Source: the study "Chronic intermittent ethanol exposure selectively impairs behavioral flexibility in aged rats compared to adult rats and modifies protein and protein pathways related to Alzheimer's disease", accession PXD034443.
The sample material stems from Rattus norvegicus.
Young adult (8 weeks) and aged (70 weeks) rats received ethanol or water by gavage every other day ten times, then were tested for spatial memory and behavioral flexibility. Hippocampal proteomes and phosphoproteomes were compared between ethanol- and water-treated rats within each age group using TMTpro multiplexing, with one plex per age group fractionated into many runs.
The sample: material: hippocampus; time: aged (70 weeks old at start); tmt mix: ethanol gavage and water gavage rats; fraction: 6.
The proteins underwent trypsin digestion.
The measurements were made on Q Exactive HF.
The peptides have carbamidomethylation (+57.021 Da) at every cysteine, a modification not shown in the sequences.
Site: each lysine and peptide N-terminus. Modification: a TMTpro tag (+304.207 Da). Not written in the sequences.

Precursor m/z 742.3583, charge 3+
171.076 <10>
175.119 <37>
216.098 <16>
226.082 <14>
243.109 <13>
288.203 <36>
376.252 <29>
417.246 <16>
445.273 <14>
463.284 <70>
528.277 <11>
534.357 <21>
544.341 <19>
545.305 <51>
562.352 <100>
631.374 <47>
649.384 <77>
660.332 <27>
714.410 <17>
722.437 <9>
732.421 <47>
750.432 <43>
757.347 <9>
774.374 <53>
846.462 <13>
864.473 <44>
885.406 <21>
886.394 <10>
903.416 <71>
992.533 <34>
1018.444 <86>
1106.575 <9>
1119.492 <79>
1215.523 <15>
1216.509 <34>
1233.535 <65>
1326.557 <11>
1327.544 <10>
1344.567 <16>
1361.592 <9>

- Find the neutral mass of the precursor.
  From (m/z − 1.00728) × 3 we get 2224.053 Da.

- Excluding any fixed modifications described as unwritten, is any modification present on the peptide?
  Nope.

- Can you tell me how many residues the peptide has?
  It contains 17 residues.

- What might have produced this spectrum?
  ASVSTNQNTDENDQELR [0.99]

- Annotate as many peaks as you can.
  [(562.352, "b(3)+"), (1018.444, "y(8)+"), (1119.492, "y(9)+"), (649.384, "b(4)+"), (903.416, "y(7)+"), (463.284, "b(2)+"), (1233.535, "y(10)+"), (774.374, "y(6)+"), (545.305, "y(4)+"), (631.374, "b(4)-H2O+"), (732.421, "b(5)-H2O+"), (864.473, "b(6)+"), (750.432, "b(5)+"), (175.119, "y(1)+"), (288.203, "y(2)+"), (992.533, "b(7)+"), (1216.509, "y(10)-NH3+"), (376.252, "b(1)+"), (660.332, "y(5)+"), (885.406, "y(7)-H2O+"), (534.357, "a(3)+"), (544.341, "b(3)-H2O+"), (216.098, "internal-TN"), (417.246, "y(3)+"), (1344.567, "y(11)-NH3+"), (1215.523, "y(10)-H2O+"), (445.273, "b(2)-H2O+"), (846.462, "b(6)-H2O+"), (243.109, "internal-NQ"), (528.277, "y(4)-NH3+"), (886.394, "y(7)-NH3+"), (1361.592, "y(11)+"), (757.347, "y(6)-NH3+"), (1106.575, "b(8)+"), (722.437, "a(5)+")]

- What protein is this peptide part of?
  Tankyrase 1 binding protein 1 (Tnks1bp1, D3ZF26), residues 882 to 898.

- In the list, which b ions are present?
  b1, b2, b3, b4, b5, b6, b7 and b8.

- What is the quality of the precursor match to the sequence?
  Calculated m/z 742.3582 implies an error of +0.1 ppm.

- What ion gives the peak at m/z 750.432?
  Identity of m/z 750.432: b(5)+ - the first 5 residues (ASVST), charge 1+.